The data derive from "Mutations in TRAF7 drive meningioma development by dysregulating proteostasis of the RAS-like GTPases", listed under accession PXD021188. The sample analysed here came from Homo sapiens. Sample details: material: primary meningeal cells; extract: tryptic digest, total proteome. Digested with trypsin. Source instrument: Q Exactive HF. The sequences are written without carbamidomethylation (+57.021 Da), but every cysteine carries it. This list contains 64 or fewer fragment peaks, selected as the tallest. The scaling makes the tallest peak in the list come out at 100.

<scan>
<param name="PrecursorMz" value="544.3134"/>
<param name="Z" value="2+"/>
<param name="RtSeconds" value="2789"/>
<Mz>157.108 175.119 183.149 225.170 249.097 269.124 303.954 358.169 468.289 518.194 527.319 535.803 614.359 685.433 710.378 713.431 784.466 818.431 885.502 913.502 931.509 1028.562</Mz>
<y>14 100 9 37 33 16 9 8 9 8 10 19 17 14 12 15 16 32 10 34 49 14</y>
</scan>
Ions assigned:
175.119 → y1+
818.431 → y8+
931.509 → y9+
527.319 → b5+
614.359 → b6+
713.431 → b7+
784.466 → b8+
913.502 → b9+
157.108 → y1-H2O+
358.169 → y3-NH3+
685.433 → a7+
535.803 → parent-NH3++
Possible peptides:
1. RISAVSVAER, probability 99%
Modifications: none
Precursor error: -2.1 ppm
Intensity explained: 67%
Organism: Homo sapiens
Precursor neutral mass: 1086.612 Da